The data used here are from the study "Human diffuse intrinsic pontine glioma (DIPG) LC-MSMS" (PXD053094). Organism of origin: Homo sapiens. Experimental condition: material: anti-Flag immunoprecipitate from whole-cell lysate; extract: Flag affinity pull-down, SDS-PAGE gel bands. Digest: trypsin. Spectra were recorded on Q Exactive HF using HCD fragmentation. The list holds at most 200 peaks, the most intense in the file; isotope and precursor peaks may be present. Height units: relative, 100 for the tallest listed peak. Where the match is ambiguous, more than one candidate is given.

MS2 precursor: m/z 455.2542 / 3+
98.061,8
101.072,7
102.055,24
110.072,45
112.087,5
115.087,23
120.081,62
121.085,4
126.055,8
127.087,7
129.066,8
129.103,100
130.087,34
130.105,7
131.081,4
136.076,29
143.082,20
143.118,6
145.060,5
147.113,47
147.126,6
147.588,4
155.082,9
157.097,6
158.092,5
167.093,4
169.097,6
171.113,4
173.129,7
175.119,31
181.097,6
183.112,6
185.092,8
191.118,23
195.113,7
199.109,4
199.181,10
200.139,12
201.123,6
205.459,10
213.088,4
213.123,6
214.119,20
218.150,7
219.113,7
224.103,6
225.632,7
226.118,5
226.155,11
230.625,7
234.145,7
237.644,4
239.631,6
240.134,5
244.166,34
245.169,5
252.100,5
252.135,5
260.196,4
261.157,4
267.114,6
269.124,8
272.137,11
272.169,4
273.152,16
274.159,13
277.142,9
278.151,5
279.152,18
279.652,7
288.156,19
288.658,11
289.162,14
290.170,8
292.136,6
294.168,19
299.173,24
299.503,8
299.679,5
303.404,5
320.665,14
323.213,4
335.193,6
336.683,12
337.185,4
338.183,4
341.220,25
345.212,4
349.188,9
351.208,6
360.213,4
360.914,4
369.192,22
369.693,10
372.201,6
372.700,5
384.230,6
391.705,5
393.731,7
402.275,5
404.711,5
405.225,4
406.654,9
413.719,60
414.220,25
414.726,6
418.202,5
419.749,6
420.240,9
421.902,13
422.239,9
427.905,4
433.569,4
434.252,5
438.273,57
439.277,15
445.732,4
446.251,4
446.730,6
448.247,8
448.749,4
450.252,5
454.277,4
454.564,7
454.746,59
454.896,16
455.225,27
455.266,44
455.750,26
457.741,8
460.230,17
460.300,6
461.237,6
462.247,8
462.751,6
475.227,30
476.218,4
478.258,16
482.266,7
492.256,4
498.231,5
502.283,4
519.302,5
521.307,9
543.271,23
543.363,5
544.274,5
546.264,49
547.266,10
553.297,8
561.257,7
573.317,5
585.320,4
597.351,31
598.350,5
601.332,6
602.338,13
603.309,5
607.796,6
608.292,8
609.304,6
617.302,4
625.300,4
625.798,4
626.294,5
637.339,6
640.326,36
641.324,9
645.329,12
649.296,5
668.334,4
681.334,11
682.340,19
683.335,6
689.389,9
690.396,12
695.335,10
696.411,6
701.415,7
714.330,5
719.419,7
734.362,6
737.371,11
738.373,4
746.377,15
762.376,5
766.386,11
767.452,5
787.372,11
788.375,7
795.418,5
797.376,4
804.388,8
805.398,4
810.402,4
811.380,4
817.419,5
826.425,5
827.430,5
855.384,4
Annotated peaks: 546.264 -> y5, 110.072 -> immonium H, 175.119 -> y1, 475.227 -> y4, 102.055 -> immonium E, 746.377 -> y7, 645.329 -> y6, 272.137 -> y2-NH3, 226.155 -> b2, 547.266 -> y5 isotope, 420.240 -> b3, 719.419 -> b6, 701.415 -> b6-H2O, 351.208 -> b6-H2O++, 418.202 -> y3, 519.302 -> b4, 112.087 -> immonium R-NH3, 158.092 -> y1-NH3, 360.213 -> b6++, 502.283 -> b4-NH3
Putative IDs:
  KPH(cam)VVTVAGENR, possible, 40%
  another sequence or form, possible, 60%